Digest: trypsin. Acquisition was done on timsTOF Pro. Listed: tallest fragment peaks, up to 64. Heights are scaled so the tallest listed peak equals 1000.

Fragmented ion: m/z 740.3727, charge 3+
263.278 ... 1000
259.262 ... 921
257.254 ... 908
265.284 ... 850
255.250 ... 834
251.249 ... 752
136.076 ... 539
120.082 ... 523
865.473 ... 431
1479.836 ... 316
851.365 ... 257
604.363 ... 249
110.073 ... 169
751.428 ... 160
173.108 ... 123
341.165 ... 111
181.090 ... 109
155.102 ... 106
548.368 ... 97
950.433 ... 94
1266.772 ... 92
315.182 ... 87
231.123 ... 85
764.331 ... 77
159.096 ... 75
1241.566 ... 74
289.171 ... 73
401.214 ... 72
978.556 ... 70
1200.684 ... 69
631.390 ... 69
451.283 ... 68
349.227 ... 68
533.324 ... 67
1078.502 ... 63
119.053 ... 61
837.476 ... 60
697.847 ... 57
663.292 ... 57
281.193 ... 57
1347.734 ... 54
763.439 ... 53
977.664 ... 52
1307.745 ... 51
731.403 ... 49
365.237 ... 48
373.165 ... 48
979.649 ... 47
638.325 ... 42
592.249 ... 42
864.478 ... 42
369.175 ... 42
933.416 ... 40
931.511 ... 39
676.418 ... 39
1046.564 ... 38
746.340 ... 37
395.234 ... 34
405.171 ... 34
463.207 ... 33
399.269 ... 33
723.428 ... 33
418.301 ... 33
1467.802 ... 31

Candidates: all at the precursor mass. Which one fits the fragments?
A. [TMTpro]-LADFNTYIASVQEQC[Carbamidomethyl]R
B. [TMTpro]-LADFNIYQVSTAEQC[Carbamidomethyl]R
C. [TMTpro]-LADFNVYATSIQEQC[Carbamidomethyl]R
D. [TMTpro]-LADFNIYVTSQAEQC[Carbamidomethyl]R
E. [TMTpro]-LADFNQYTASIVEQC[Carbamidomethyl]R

B
Counting the matched b and y ions gives 6 for A, 13 for B, 6 for C, 10 for D and 6 for E.

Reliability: firm
Interpreted peaks: imm F = 120.08, imm Y = 136.08, b1 = 418.30, y3 = 463.21, y4 = 592.25, b3 = 604.36, y5 = 663.29, b4 = 751.43, y6 = 764.33, a5 = 837.48, y7 = 851.37, b5 = 865.47, y8-NH3 = 933.42, y8 = 950.43, b6 = 978.56, y9 = 1078.50, y10 = 1241.57